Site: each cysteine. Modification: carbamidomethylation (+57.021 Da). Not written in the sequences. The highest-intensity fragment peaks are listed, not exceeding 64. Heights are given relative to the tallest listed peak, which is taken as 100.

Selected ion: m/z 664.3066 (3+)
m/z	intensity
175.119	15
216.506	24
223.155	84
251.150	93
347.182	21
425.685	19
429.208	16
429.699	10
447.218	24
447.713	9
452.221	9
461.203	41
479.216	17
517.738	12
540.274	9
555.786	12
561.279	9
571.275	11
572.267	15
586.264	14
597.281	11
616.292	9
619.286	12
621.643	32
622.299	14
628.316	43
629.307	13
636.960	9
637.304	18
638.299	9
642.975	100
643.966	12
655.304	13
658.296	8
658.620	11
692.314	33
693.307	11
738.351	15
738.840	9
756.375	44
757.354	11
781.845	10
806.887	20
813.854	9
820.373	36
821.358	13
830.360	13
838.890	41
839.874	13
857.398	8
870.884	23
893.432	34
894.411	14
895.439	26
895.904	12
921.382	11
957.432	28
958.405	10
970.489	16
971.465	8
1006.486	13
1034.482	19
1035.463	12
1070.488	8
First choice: HLNSHM(ox)NALHQGM(ox)QANR
ID confidence: near certain
Modified residues: oxidation on M6 and oxidation on M13
Formula: C79H127N31O26S2
Theoretical neutral mass: 1989.9010 Da
Explained intensity: 66%
Backbone bonds with an ion: 9 of 16
Order not shown by the fragments: H1-L2, H5-N7, G12-N16
Labelled peaks: 642.975 -> parent-64^3, 251.150 -> b(2), 223.155 -> a(2), 756.375 -> y(7)-64, 628.316 -> y(6)-64, 461.203 -> b(8)^2, 838.890 -> y(15)-64^2, 820.373 -> y(7), 893.432 -> y(8)-64, 692.314 -> y(6), 957.432 -> y(8), 447.218 -> y(8)-64^2, 870.884 -> y(15)^2, 347.182 -> b(3)-18, 1034.482 -> b(9), 425.685 -> b(7)^2, 479.216 -> y(8)^2, 970.489 -> b(9)-64, 175.119 -> y(1), 572.267 -> b(5)-17, 586.264 -> b(10)^2, 1006.486 -> a(9), 517.738 -> b(9)^2, 921.382 -> b(8), 658.620 -> parent-17^3, 693.307 -> y(12)-17^2, 571.275 -> y(10)^2, 813.854 -> y(14)^2, 452.221 -> b(4), 857.398 -> b(8)-64, 658.296 -> parent-18^3

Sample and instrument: Organism(s): Mus musculus. Conditions of this sample: strain: C57BL/6; material: jejunum enterocytes. Cleavage enzyme: trypsin. Note that fragmentation was by HCD.